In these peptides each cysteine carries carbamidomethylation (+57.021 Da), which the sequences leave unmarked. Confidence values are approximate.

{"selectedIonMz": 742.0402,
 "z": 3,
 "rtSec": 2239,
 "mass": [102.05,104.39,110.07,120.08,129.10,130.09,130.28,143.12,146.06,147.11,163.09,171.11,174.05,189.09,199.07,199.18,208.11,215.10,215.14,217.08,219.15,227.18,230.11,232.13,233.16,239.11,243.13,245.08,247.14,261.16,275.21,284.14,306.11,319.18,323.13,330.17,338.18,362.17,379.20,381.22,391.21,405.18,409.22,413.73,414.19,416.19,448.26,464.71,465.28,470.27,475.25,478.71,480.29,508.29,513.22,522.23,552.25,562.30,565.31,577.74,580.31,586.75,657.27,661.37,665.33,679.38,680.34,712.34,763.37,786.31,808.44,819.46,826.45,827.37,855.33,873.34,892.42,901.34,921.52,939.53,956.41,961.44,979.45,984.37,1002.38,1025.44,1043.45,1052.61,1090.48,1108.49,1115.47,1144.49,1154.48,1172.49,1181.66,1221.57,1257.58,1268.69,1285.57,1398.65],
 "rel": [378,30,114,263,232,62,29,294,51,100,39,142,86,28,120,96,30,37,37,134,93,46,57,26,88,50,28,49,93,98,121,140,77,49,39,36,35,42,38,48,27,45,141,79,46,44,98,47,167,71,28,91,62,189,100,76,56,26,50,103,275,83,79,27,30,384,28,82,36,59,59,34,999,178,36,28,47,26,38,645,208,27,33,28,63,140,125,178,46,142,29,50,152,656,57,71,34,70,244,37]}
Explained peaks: -
Best candidate: no peptide assigned

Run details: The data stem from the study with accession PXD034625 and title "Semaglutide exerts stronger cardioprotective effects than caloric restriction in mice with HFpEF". The sample comes from Mus musculus. The sample: material: blood plasma. Protein cleavage by trypsin. The spectra were recorded with HCD fragmentation.